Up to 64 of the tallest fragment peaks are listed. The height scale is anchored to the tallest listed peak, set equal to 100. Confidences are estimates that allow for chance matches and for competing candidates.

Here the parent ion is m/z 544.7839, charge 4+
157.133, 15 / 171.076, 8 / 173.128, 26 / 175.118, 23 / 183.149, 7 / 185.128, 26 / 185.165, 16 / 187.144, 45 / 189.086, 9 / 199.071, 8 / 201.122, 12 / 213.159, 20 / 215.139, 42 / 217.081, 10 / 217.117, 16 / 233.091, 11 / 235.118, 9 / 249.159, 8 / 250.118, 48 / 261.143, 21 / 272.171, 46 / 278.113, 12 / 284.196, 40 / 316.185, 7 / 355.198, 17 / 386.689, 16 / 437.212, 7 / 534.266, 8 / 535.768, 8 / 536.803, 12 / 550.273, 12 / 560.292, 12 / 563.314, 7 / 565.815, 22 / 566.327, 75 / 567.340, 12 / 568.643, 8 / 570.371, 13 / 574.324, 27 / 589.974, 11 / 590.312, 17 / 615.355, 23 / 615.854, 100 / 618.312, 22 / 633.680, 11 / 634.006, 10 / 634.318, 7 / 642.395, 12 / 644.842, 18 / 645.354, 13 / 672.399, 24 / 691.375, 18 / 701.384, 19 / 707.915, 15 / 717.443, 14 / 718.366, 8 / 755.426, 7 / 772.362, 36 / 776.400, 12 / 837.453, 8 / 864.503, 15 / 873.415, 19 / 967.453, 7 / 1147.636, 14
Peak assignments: 175.118 -> y1 +R | 272.171 -> y2 +P | 570.371 -> y5 +GKI | 717.443 -> y6 +F | 864.503 -> y7 +F | 1147.636 -> y9 +PW | 574.324 -> y9(2+) | 691.375 -> y11(2+) +PH | 755.426 -> y12(2+) +K | 633.680 -> y15(3+) +IEM[+15.9949] | 278.113 -> b2 +NY | 565.815 -> y9-NH3(2+) | 250.118 -> a2
Peptide call: NYIEM[+15.9949]KPHPWFFGKIPR
Est. probability: 0.99
Modified residues: oxidation on M5
Elemental formula: C105H150N26O23S
Calculated mass: 2175.1088 Da
Bond coverage: 9 of 16
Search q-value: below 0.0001
Source protein: Growth factor receptor-bound protein 2 (GRB2, P62993)
Protein positions: 51-67
Species: Homo sapiens

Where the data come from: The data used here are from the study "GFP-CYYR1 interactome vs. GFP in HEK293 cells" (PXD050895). Biological source: Homo sapiens. The digesting enzyme was trypsin. Instrument = Q Exactive HF-X; fragmentation = HCD.